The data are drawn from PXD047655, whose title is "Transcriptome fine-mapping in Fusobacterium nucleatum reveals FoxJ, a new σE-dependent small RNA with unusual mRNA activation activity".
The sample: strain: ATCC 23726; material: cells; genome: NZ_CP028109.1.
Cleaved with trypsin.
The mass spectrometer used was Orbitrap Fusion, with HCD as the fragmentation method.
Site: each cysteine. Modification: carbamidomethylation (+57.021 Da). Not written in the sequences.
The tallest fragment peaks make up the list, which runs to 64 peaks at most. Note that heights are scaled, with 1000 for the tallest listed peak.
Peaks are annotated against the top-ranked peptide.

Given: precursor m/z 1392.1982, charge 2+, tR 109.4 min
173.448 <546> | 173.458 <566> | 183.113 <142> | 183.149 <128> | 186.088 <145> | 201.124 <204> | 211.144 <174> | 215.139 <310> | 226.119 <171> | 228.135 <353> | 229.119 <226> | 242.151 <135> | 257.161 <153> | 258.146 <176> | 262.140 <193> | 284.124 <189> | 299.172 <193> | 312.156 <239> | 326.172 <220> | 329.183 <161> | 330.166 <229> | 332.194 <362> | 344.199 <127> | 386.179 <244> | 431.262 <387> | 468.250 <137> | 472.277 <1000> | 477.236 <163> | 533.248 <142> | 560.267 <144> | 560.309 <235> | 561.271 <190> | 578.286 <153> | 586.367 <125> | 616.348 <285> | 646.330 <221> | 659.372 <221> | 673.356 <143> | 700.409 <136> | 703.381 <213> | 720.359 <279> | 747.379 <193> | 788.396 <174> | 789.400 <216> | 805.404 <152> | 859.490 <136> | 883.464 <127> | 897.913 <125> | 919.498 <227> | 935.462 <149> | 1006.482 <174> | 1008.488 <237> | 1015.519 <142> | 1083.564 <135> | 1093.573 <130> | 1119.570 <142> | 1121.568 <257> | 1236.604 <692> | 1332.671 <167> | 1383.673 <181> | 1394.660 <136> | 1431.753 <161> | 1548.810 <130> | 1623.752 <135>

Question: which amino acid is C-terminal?
K, that is, lysine.

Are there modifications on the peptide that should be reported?
The answer is no.

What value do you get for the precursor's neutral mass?
Result 2782.382 Da; calc: (m/z − 1.00728) × 2.

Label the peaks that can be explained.
332.194 [y3], 431.262 [y4], 560.309 [y5], 659.372 [y6], 859.490 [y8], 386.179 [b3], 533.248 [b4], 646.330 [b5], 747.379 [b6], 1008.488 [b9], 1121.568 [b10], 1236.604 [b11], 1394.660 [b13], 1623.752 [b15], 1006.482 [b19^2], 257.161 [y2-18], 258.146 [y2-17], 897.913 [b17-17^2], 1383.673 [p-17^2], 329.183 [internal LTGG], 477.236 [internal DFLT]

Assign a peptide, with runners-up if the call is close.
RNDFLTGGFLDGTNDSTLSIVEVGQK, 99%

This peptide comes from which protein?
Uncharacterized protein (HMPREF0397_0383, D5RAZ8), residues 112 to 137.

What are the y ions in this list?
y3, y4, y5, y6 and y8.